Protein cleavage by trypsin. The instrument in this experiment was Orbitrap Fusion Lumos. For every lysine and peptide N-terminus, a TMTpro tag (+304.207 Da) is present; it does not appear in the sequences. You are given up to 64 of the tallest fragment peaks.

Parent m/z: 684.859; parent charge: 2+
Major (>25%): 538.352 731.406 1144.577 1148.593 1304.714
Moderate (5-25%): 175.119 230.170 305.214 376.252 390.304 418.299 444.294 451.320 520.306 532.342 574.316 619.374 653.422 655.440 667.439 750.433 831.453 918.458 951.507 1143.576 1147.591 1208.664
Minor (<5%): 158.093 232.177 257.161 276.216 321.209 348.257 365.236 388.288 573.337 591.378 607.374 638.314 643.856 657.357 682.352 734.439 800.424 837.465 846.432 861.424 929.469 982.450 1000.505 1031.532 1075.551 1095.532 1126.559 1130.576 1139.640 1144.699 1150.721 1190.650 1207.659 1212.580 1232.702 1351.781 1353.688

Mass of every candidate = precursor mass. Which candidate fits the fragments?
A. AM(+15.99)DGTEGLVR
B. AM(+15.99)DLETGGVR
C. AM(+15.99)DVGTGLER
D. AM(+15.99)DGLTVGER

Candidate A.

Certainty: very strong
Fragment ions: 158.093 [y1-NH3], 175.119 [y1], 257.161 [y2-NH3], 305.214 [whole tag], 348.257 [a1], 376.252 [b1], 444.294 [y4], 573.337 [y5], 574.316 [b3-CH4SO], 638.314 [b3], 657.357 [y6-NH3], 731.406 [y7], 846.432 [y8], 861.424 [b6-CH4SO], 929.469 [y9-CH4SO], 982.450 [b7], 1031.532 [b8-CH4SO], 1095.532 [b8]